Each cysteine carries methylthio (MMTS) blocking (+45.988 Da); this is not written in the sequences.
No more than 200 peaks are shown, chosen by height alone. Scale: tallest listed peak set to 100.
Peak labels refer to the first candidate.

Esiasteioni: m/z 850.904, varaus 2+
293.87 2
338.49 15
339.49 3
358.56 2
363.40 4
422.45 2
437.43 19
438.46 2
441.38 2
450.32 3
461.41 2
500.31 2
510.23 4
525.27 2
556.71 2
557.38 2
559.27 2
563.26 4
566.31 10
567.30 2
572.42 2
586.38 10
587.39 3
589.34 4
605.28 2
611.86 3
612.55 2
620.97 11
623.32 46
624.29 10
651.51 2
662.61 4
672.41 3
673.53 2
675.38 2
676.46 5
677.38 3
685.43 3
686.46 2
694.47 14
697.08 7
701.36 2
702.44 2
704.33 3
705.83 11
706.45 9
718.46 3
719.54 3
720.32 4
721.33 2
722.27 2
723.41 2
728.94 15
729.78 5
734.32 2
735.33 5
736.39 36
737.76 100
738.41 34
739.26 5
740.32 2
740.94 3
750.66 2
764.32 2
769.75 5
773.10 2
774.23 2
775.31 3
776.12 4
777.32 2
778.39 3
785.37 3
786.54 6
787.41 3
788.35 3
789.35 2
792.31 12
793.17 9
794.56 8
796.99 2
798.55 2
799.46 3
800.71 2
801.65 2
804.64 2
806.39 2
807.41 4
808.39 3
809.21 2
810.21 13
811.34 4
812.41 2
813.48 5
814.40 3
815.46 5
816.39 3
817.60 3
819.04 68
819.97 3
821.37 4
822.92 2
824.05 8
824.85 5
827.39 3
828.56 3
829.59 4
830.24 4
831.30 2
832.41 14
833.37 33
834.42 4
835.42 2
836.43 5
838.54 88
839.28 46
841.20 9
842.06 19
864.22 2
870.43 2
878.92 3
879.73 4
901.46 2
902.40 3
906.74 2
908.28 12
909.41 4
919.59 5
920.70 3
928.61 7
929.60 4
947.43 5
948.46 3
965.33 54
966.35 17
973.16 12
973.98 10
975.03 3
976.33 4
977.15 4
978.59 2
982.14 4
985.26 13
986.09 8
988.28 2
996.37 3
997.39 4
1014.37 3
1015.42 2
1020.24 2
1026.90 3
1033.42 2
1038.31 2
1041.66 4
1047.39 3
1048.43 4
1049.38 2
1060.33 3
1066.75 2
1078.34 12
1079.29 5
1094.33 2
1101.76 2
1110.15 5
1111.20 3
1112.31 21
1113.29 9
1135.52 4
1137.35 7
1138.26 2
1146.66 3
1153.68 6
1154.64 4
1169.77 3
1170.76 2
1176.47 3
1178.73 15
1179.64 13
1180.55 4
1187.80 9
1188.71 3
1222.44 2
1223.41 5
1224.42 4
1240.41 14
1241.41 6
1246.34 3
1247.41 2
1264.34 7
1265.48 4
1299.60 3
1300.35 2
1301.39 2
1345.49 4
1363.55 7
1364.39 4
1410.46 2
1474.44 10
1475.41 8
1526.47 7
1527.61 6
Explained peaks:
m/z 437.43: y3 +VYR
m/z 566.31: y4 +E
m/z 623.32: y5 +G
m/z 908.28: y8 +GDL
m/z 1112.31: y10 +M(ox)G
m/z 1240.41: y11 +Q
m/z 620.97: y11²⁺
m/z 694.47: y12²⁺ +M(ox)
m/z 1474.44: y13 +S
m/z 737.76: y13²⁺
m/z 794.56: y14²⁺ +I
m/z 589.34: b5
m/z 1078.34: b10
m/z 1135.52: b11 +G
m/z 1363.55: b13 +EV
m/z 728.94: y13-H2O²⁺
m/z 775.31: b7-H2O
m/z 832.41: b8-H2O
m/z 736.39: y6 or b6
m/z 833.37: b8-NH3 or y7-H2O
m/z 965.33: y9 or b9
m/z 842.06: precursor-H2O²⁺
m/z 438.46: y3 13C
m/z 567.30: y4 13C
m/z 624.29: y5 13C
m/z 909.41: y8 13C
m/z 1079.29: b10 13C
m/z 1113.29: y10 13C
m/z 1241.41: y11 13C
m/z 1364.39: b13 13C
m/z 1475.41: y13 13C
Top hit: LISM(ox)QM(ox)GGDLGEVYR
Confidence: firm, 99%
Mods: oxidation on M4 and oxidation on M6
Molecular formula: C71H117N19O25S2
Intensity explained: 37%
Cleavages seen: 10 of 14
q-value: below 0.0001
Observed mass: 1699.793 Da
Residues whose order the peaks leave open: M6-G7, G8-L10, Y14-R15

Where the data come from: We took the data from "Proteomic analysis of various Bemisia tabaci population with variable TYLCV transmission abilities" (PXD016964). The sample analysed here came from Bemisia tabaci. Conditions of this sample: material: whole adult insects; medium: cotton seedlings. Digestion protease: trypsin. Instrument = LTQ Orbitrap Velos. Fragment tolerance: 0.5 m/z.